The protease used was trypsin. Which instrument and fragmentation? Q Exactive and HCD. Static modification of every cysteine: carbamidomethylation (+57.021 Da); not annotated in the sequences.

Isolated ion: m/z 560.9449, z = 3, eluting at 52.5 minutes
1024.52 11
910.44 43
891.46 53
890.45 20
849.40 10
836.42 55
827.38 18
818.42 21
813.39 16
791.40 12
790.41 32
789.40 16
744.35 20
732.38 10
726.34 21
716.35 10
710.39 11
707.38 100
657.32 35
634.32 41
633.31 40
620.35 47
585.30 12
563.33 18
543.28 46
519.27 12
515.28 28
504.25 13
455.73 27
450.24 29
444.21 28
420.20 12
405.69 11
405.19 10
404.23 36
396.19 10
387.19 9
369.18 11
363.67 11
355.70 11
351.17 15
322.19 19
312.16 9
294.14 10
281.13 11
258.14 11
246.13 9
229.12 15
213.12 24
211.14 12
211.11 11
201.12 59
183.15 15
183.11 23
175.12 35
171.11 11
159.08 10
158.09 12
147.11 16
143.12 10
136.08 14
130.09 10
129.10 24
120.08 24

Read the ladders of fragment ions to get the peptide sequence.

The precursor m/z of 560.9449 at charge 3+ translates to a neutral mass of 1679.813 Da.

y ions in order from the C-terminus, measured from water plus a proton (19.018):
y1 175.12: +156.10 = R
y2 322.19: +147.07 = F
y3 450.24: +128.05 = Q
y4 563.33: +113.09 = L/I
y5 620.35: +57.02 = G
y6 707.38: +87.03 = S
y7 836.42: +129.04 = E
Difference between MH+ and the last y ion: 844.40 = a gap of unknown composition

b series, read from the N-terminus, beginning at a proton (1.007):
b2 258.14: +257.13 = a gap that may be A + W, or E + K, or R + T (this step gives no order)
b3 387.19: +129.05 = E
b4 444.21: +57.02 = G
b5 543.28: +99.07 = V
b6 657.32: +114.04 = N
b7 744.35: +87.03 = S

Joining the ladders at b 744.35 and y 836.42: 101.06 = T

From these steps alone: [257.13]EGVNSTESGLQFR. L stands for leucine or isoleucine, which have the same mass.

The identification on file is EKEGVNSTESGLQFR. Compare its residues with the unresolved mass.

257.13: EK, 257.138 by calculation
Total: 1679.811 Da calculated, 1679.813 Da from the precursor.

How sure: 0.98
What each peak is: Imm-F = 120.08, int(GL-CO) = 143.12, y1-NH3 = 158.09, int(GL) = 171.11, y1 = 175.12, b2 = 258.14, y2 = 322.19, b7-H2O++ = 363.67, b3-H2O = 369.18, b3 = 387.19, b4 = 444.21, y3 = 450.24, a5 = 515.28, b5 = 543.28, y4 = 563.33, y5 = 620.35, b6 = 657.32, y6 = 707.38, a7 = 716.35, b7-H2O = 726.34, b7 = 744.35, y7-H2O = 818.42, y7 = 836.42